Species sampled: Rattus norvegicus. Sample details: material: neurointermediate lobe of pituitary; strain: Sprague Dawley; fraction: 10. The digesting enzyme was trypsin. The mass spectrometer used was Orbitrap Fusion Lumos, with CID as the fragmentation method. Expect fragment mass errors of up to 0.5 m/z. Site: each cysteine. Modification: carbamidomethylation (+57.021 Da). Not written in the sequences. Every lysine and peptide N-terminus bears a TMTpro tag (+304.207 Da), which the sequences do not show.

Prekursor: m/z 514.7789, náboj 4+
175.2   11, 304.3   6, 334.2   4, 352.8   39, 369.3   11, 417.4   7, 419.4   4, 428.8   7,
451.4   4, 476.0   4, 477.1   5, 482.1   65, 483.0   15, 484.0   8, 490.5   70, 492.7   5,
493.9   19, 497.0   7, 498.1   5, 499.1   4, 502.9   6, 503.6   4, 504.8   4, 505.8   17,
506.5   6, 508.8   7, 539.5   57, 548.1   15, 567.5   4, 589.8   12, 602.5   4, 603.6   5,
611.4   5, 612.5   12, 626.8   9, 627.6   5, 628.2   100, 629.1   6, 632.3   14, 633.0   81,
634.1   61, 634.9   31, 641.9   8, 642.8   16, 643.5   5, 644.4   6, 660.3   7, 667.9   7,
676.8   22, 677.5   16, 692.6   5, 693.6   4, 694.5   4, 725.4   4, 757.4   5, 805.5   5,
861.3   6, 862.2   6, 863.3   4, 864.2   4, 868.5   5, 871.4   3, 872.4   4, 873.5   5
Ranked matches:
#1 RQDEEDGSLKDR (99%)
Elemental formula: C72[13C]14H144N22[15N]4O31; Calculated monoisotopic mass: 2055.0842 Da; Precursor error: +1.1 ppm; Explained intensity: 45%; Bond coverage: 7 of 11; Order not shown by the fragments: R1-D3, G7-S8, L9-K10
Fragment matches:
175.2  y(1)
352.8  b(3)++
482.1  b(5)++
490.5  y(6)++
539.5  b(6)++
548.1  y(7)++
589.8  b(10)+++
611.4  b(8)++
612.5  y(8)++
628.2  b(11)+++
676.8  y(9)++